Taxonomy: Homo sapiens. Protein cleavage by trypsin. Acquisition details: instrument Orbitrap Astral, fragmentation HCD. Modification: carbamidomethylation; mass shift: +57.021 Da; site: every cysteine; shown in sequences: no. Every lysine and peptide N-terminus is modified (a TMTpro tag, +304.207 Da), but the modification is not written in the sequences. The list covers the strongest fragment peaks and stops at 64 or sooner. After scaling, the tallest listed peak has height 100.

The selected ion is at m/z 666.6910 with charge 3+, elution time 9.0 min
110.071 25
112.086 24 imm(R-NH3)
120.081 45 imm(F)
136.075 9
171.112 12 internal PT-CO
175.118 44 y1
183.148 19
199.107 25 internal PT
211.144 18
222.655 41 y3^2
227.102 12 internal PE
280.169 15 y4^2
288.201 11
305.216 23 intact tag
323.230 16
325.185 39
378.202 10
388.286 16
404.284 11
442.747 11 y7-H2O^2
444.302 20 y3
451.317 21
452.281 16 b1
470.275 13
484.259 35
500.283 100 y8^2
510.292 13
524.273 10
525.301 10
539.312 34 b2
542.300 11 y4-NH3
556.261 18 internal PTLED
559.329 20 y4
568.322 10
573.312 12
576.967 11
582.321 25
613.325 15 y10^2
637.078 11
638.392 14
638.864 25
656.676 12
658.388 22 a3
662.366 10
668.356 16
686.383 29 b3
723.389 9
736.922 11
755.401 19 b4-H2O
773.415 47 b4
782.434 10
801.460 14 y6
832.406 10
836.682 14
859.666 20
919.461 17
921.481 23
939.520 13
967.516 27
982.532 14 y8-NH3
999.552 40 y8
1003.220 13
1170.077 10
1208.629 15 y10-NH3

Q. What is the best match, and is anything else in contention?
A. FSFSPEPTLEDIRR
Conf.: 99%

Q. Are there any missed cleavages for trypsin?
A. Yes, 1; the enzyme did not cut after R13.

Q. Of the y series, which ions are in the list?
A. y1, y3, y4, y6, y8 and y10.